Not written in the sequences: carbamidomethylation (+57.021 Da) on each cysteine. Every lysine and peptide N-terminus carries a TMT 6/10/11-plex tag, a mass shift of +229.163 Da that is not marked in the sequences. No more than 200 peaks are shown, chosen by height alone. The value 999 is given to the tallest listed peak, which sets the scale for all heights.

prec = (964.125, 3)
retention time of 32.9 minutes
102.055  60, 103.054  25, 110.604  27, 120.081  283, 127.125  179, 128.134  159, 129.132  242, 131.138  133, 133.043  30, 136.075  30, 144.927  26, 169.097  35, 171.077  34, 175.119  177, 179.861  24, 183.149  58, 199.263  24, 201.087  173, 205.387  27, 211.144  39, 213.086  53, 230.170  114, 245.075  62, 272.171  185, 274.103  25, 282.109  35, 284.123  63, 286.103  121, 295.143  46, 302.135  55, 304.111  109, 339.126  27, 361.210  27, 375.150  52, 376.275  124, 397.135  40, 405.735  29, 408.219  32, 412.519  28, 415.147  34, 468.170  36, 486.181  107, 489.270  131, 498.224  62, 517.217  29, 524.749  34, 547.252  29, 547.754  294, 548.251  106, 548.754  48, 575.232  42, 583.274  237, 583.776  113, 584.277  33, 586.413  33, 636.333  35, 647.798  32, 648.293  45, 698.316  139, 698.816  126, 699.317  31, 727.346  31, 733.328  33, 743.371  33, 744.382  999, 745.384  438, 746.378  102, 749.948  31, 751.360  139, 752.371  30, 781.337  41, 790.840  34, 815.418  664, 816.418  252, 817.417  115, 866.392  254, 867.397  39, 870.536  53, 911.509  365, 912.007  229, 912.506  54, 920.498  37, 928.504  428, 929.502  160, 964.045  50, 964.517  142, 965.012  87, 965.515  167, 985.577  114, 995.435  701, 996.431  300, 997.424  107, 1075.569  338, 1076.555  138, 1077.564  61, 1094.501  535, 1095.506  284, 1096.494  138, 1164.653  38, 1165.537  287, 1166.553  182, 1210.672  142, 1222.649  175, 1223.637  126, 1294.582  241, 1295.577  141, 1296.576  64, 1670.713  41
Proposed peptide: MQFDDEVAETSDAFFLAPLCQAR - secure, 99%
Modifications: only the fixed ones; Elemental formula: C124[13C]4H193N30[15N]O41S2; Explained intensity: 64%; Backbone bonds with an ion: 15 of 22; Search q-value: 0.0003; Precursor neutral mass: 2889.353 Da; Residues whose order the peaks leave open: T10-A13, P18-A22
Peak annotations: 102.055 -> imm E | 120.081 -> imm F | 127.125 -> reporter ion | 128.134 -> reporter ion | 129.132 -> reporter ion | 131.138 -> reporter ion | 133.043 -> imm C(cam) | 169.097 -> internal-AP | 175.119 -> y1 | 183.149 -> internal-PL-CO | 201.087 -> internal-AE | 211.144 -> internal-PL | 230.170 -> cleaved tag | 245.075 -> internal-DE | 274.103 -> internal-SDA | 284.123 -> internal-AET-H2O | 286.103 -> internal-TSD-H2O | 295.143 -> internal-FF | 302.135 -> internal-AET | 304.111 -> internal-TSD | 361.210 -> b1 | 375.150 -> internal-TSDA | 489.270 -> b2 | 517.217 -> y4-NH3 | 636.333 -> b3 | 744.382 -> y6 | 745.384 -> y6 isotope | 751.360 -> b4 | 815.418 -> y7 | 816.418 -> y7 isotope | 817.417 -> y7 2nd isotope | 866.392 -> b5 | 867.397 -> b5 isotope | 928.504 -> y8 | 929.502 -> y8 isotope | 995.435 -> b6 | 996.431 -> b6 isotope | 1075.569 -> y9 | 1094.501 -> b7 | 1095.506 -> b7 isotope | 1165.537 -> b8 | 1222.649 -> y10 | 1294.582 -> b9 | 1295.577 -> b9 isotope | 1296.576 -> b9 2nd isotope

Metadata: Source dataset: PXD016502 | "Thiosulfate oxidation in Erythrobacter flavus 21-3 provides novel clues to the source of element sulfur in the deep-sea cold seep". The specimen is from Qipengyuania flava. Experimental condition: strain: 21-3; genome: CP032228; material: cells; genotype: wild type; medium: 2216E marine broth in artificial seawater. The peptides result from digestion with trypsin. The measurements used Q Exactive Plus as the mass spectrometer and HCD for fragmentation.